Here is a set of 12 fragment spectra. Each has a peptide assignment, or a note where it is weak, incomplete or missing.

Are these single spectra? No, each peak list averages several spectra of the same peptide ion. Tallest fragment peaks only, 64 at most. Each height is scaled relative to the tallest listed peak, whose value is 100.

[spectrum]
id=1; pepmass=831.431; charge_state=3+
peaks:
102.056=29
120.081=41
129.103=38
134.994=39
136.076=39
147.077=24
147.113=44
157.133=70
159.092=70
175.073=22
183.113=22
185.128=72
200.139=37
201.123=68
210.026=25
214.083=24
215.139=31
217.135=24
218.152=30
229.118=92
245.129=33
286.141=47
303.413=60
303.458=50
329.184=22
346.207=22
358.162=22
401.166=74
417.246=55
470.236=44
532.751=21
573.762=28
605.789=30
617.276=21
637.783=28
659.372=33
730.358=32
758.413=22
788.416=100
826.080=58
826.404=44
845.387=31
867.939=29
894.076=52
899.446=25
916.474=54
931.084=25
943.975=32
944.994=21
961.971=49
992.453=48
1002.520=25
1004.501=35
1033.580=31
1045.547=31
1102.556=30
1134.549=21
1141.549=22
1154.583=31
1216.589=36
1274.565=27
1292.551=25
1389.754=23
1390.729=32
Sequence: ALLTNVHGLNLEN[Deamidated]WQEELAQAK (prob. 0.35); or ALLTNVHGLN[Deamidated]LENWQEELAQAK (prob. 0.30); or ALLTN[Deamidated]VHGLNLENWQEELAQAK (prob. 0.20)
Protein: Bifunctional aspartokinase/homoserine dehydrogenase 1 (thrA, P00561)
Taxon: Escherichia coli
Peaks accounted for, taking the likeliest candidate: imm E (102.056) | y1-H2O (129.103) | y1 (147.113) | a2 (157.133) | imm W (159.092) | b2 (185.128) | y2-H2O (200.139) | y2-NH3 (201.123) | y2 (218.152) | y3-NH3 (329.184) | y3 (346.207) | internal-LEN[Deamidated] (358.162) | y4 (417.246) | y6 (659.372) | y12++ (730.358) | y7 (788.416) | y8-NH3 (899.446) | y8 (916.474) | b10 (1033.580) | y9 (1102.556) | y20++ (1154.583) | b13 (1390.729)

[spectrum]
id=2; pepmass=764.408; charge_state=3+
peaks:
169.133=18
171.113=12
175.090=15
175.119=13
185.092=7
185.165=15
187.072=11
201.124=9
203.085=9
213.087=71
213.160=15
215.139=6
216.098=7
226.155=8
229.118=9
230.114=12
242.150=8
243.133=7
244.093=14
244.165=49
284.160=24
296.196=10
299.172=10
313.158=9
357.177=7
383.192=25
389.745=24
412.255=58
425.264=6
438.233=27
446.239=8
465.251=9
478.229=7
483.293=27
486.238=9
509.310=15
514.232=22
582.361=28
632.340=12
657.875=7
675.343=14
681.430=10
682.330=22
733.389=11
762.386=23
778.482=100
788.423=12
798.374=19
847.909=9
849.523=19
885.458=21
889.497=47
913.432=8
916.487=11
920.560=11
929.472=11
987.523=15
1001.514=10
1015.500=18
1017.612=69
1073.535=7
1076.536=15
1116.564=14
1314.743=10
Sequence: AMPDVPPAPTPAEPAAPVVAPAPK (prob. 0.99)
Protein: Ribonuclease E (rne, P21513)
Taxon: Escherichia coli
Peaks accounted for: internal-VA (171.113) | a2 (175.090) | internal-PD-CO (185.092) | b2 (203.085) | internal-PD (213.087) | y2-H2O (226.155) | y5++ (242.150) | y2 (244.165) | internal-PVV (296.196) | y8++ (389.745) | y4 (412.255) | y9++ (425.264) | y5 (483.293) | a5 (486.238) | y11++ (509.310) | b5 (514.232) | y6 (582.361) | y14++ (657.875) | y7 (681.430) | y8 (778.482) | y9 (849.523) | y19++ (889.497) | y10 (920.560) | y11 (1017.612) | y14 (1314.743)

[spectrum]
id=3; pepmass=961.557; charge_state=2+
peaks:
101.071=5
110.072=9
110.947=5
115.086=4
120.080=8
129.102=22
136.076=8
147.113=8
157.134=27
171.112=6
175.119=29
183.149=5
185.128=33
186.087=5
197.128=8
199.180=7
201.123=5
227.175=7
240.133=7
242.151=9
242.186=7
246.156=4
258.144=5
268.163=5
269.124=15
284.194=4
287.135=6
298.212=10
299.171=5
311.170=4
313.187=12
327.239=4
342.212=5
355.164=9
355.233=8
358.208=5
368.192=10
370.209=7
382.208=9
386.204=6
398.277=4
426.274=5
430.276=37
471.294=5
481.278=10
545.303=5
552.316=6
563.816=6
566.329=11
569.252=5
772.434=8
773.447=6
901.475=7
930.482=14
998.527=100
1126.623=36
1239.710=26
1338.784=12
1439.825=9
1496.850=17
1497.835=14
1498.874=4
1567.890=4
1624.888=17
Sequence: ALIGAGTVLKPEQVDALAR (prob. 0.99)
Protein: 2-dehydro-3-deoxy-6-phosphogalactonate aldolase (dgoA, Q6BF16)
Taxon: Escherichia coli
Peaks accounted for: imm Q (101.071) | a2 (157.134) | internal-IG (171.112) | y1 (175.119) | b2 (185.128) | internal-GAG (186.087) | internal-LI-CO (199.180) | internal-TV (201.123) | internal-LI (227.175) | internal-GTV-H2O (240.133) | internal-IGA (242.151) | internal-LK (242.186) | y2 (246.156) | internal-GTV (258.144) | internal-LIG (284.194) | internal-GAGT (287.135) | b3 (298.212) | internal-IGAG (299.171) | a4 (327.239) | y3-NH3 (342.212) | internal-PEQ (355.164) | b4 (355.233) | a5 (398.277) | b5 (426.274) | y4 (430.276) | y5 (545.303) | y10++ (563.816) | b7-H2O (566.329) | internal-PEQVD (569.252) | y7 (772.434) | b16-H2O++ (773.447) | y8 (901.475) | y9 (998.527) | y10 (1126.623) | y11 (1239.710) | y12 (1338.784) | y13 (1439.825) | y14 (1496.850) | y14 isotope (1497.835) | y15 (1567.890) | y16 (1624.888)

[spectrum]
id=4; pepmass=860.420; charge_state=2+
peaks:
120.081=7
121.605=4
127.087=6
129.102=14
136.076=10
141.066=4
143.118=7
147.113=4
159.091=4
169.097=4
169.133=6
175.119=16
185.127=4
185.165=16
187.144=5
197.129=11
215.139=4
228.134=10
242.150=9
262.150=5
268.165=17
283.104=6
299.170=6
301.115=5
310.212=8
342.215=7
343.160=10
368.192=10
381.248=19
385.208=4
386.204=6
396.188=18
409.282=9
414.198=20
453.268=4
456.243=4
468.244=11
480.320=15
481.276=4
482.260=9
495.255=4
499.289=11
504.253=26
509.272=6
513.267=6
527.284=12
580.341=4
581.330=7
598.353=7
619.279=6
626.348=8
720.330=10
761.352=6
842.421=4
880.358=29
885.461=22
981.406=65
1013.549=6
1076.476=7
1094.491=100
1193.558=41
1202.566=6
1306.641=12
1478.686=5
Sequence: AGLGDLVLTC[Carbamidomethyl]TDNQSR (prob. 0.99)
Protein: Glycerol-3-phosphate dehydrogenase [NAD(P)+] (gpsA, P0A6S7)
Taxon: Escherichia coli
Peaks accounted for: y1 (175.119) | internal-LT-CO (187.144) | internal-LT-H2O (197.129) | internal-LT (215.139) | internal-GLG (228.134) | b3 (242.150) | y2 (262.150) | b4 (299.170) | internal-GLGD (343.160) | internal-GDLV (385.208) | a5 (386.204) | b5-H2O (396.188) | b5 (414.198) | a6 (499.289) | y4 (504.253) | b6-H2O (509.272) | b6 (527.284) | a7 (598.353) | y5 (619.279) | b7 (626.348) | y6 (720.330) | y7 (880.358) | y8 (981.406) | y9-H2O (1076.476) | y9 (1094.491) | y10 (1193.558) | y11 (1306.641) | y13 (1478.686)

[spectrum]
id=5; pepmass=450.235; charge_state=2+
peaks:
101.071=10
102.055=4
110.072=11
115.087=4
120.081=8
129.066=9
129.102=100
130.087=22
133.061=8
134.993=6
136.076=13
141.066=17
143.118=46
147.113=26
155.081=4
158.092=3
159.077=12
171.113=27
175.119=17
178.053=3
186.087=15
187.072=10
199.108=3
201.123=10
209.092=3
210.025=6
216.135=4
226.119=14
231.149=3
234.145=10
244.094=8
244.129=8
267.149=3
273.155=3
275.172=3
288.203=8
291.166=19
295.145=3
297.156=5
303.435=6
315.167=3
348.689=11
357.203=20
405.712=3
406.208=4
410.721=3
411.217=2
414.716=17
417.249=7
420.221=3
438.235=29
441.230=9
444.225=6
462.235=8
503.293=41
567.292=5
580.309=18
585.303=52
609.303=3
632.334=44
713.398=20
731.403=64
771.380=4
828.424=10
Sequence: ADKFFGSK (prob. 0.99)
Peaks accounted for: imm F (120.081) | y1-H2O (129.102) | y1-NH3 (130.087) | y1 (147.113) | a2 (159.077) | b2 (187.072) | y2-H2O (216.135) | y2 (234.145) | y3-H2O (273.155) | y3 (291.166) | b3-H2O (297.156) | b3 (315.167) | y6-NH3++ (348.689) | y6++ (357.203) | y7-H2O++ (405.712) | y7-NH3++ (406.208) | y7++ (414.716) | y4-H2O (420.221) | y4 (438.235) | prec-H2O++ (441.230) | b4-H2O (444.225) | b4 (462.235) | y5-H2O (567.292) | y5 (585.303) | b5 (609.303) | y6 (713.398) | y7 (828.424)

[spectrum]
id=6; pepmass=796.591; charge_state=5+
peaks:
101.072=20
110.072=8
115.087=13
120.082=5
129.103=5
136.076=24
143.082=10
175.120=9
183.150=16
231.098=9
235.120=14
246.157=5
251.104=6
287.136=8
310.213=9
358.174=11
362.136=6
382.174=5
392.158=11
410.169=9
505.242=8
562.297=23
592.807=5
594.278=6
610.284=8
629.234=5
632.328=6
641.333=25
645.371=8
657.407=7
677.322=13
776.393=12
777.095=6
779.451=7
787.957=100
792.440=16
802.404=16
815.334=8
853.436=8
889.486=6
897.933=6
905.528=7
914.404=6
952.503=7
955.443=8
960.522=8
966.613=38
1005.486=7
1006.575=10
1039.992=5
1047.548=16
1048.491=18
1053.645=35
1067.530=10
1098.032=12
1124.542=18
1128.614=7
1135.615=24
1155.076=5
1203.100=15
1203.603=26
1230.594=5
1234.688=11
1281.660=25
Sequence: AAQGAFHGIVDYTELPLVSVDFN[Deamidated]HDPHSAIVDGTQTR (prob. 0.90)
Protein: D-erythrose-4-phosphate dehydrogenase (epd, P0A9B6)
Taxon: Escherichia coli
Peaks accounted for: imm Q (101.072) | imm H (110.072) | a2 (115.087) | imm F (120.082) | imm Y (136.076) | b2 (143.082) | y1 (175.120) | internal-GTQ (287.136) | internal-PLV (310.213) | b5-NH3 (382.174) | y5 (562.297) | y11++ (592.807) | y12-H2O++ (632.328) | y12++ (641.333) | y6 (677.322) | y7 (776.393) | b9 (853.436) | y8 (889.486) | b10 (952.503) | y9 (960.522) | y19-H2O++ (1039.992) | y10 (1047.548) | b11 (1067.530) | y21++ (1155.076) | y22++ (1203.603) | b12 (1230.594) | y12 (1281.660)

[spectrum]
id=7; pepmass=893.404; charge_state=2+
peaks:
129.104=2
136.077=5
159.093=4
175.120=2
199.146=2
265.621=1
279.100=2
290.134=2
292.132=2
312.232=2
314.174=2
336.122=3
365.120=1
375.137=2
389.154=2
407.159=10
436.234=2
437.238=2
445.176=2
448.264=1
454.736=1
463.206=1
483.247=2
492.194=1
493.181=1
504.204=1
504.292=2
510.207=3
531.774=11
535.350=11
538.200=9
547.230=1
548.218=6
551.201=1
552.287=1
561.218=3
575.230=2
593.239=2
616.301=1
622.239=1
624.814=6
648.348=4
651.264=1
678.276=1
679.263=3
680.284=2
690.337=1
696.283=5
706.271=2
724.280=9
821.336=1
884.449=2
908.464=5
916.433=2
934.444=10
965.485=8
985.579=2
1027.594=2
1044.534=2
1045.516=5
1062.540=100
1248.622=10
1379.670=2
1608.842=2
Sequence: AGYDMWPGPYGSGGSRK (prob. 0.99)
Protein: L-glyceraldehyde 3-phosphate reductase (gpr, Q46851)
Taxon: Escherichia coli
Peaks accounted for: y1-H2O (129.104) | imm Y (136.077) | imm W (159.093) | internal-YD (279.100) | b3 (292.132) | internal-GYD (336.122) | b4 (407.159) | y9++ (454.736) | y10++ (483.247) | y5 (504.292) | a5 (510.207) | y11++ (531.774) | b5 (538.200) | y12-NH3++ (616.301) | y12++ (624.814) | y7 (648.348) | y13++ (690.337) | a6 (696.283) | b6-H2O (706.271) | b6 (724.280) | b7 (821.336) | y9 (908.464) | y10 (965.485) | y11-H2O (1044.534) | y11-NH3 (1045.516) | y11 (1062.540) | y12 (1248.622) | y13 (1379.670)

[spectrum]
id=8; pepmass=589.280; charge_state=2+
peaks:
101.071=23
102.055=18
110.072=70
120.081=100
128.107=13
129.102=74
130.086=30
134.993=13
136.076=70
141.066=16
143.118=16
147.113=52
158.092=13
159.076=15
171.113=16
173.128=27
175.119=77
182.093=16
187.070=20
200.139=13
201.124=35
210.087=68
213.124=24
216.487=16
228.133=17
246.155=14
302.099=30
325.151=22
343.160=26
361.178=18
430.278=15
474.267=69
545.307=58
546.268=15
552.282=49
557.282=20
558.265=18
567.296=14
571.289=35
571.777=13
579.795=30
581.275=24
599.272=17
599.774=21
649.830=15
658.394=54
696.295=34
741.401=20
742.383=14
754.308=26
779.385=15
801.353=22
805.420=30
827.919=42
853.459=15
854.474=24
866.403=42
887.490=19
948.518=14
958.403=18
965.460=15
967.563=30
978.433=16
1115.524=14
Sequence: ADDAM[Oxidation]IDALAR (prob. 0.99)
Peaks accounted for: y1-NH3 (158.092) | a2 (159.076) | y1 (175.119) | b2 (187.070) | y2 (246.155) | b3 (302.099) | y4 (430.278) | y5 (545.307) | prec-CH4SO++ (557.282) | y6 (658.394) | y7 (805.420)

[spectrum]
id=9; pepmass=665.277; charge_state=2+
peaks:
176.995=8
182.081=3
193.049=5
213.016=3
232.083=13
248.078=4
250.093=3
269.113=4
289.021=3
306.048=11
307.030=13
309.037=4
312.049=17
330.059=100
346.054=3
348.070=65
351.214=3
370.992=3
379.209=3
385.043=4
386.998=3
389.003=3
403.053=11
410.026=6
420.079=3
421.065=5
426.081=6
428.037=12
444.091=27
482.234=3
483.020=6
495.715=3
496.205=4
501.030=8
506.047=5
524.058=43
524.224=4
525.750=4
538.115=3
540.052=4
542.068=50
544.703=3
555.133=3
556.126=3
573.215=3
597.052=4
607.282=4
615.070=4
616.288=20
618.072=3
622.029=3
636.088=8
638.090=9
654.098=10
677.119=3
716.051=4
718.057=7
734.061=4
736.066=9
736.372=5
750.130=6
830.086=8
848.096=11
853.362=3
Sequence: ALGHGDGKSAS[Phospho]SY (prob. 0.50); or ALGHGDGKS[Phospho]ASSY (prob. 0.35); or something else (prob. 0.15)
Protein: Deoxyribose-phosphate aldolase (deoC, P0A6L0)
Taxon: Escherichia coli
Peaks accounted for, taking the likeliest candidate: y1 (182.081) | y2 (269.113) | a4 (351.214) | b4 (379.209) | b11-H3PO4++ (482.234) | y10-H3PO4++ (495.715) | y5-H3PO4 (496.205) | y11-H3PO4++ (524.224) | b12-H3PO4++ (525.750) | y10++ (544.703) | y11++ (573.215) | prec-H3PO4++ (616.288) | b8 (736.372) | y9-H3PO4 (853.362)

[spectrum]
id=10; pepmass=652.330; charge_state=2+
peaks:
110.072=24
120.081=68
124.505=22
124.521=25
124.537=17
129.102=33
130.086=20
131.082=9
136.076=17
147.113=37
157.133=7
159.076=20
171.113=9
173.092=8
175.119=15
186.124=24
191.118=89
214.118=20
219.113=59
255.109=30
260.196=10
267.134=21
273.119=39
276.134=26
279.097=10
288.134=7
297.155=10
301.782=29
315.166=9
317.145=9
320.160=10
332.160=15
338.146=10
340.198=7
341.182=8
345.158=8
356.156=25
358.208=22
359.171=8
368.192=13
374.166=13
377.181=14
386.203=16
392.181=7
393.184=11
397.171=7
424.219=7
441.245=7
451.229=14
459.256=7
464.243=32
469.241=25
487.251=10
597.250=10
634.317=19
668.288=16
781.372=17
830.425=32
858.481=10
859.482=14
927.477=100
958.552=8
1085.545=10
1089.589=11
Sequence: AFGTPPSDAEAIK (prob. 0.99)
Protein: Cell division protein FtsA (ftsA, P0ABH0)
Taxon: Escherichia coli
Peaks accounted for: imm F (120.081) | y1-H2O (129.102) | y1-NH3 (130.086) | internal-GT-CO (131.082) | y1 (147.113) | internal-GT (159.076) | a2 (191.118) | b2 (219.113) | y2 (260.196) | b3 (276.134) | b4-H2O (359.171) | b4 (377.181) | internal-PPSD (397.171) | y9++ (464.243) | internal-PPSDAE (597.250) | y8 (830.425) | y9 (927.477) | y11 (1085.545)

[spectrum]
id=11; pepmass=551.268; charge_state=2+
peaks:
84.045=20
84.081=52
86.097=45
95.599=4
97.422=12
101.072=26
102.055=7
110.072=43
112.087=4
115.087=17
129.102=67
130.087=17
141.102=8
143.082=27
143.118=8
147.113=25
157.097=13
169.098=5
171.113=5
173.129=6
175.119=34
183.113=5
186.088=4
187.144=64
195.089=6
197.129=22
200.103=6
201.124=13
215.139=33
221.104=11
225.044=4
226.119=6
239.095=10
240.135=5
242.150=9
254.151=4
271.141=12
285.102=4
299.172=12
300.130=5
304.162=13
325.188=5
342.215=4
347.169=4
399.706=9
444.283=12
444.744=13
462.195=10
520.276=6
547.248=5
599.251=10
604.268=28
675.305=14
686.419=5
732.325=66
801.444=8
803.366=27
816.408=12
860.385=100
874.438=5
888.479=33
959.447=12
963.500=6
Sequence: AAVGAGAGNEER (prob. 0.99)
Protein: Inosine-5'-monophosphate dehydrogenase (guaB, P0ADG7)
Taxon: Escherichia coli
Peaks accounted for: imm E-H2O (84.045) | imm E (102.055) | imm R-NH3 (112.087) | a2 (115.087) | b2 (143.082) | y1 (175.119) | internal-GAG (186.088) | internal-AGA (200.103) | b3 (242.150) | b4 (299.172) | internal-GAGN (300.130) | y2 (304.162) | y4 (547.248) | y5 (604.268) | y6 (675.305) | y7 (732.325) | y8 (803.366) | y9 (860.385) | y10 (959.447)

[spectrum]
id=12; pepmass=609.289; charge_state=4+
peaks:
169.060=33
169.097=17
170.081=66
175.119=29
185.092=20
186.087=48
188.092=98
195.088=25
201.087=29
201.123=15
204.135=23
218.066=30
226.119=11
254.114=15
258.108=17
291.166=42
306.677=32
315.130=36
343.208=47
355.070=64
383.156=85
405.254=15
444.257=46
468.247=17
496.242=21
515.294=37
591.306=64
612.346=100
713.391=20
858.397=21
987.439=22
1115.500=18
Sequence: AADIRSDEEQTSTTTDTPATPAR (prob. 0.90)
Protein: LPS-assembly lipoprotein LptE (lptE, P0ADC1)
Taxon: Escherichia coli
Peaks accounted for: y1 (175.119) | b3 (258.108) | y6++ (306.677) | y3 (343.208) | y4 (444.257) | y5 (515.294) | y6 (612.346) | y7 (713.391) | b8 (858.397) | b9 (987.439) | b10 (1115.500)

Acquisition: The specimen is from Escherichia coli. Fragmentation method: HCD.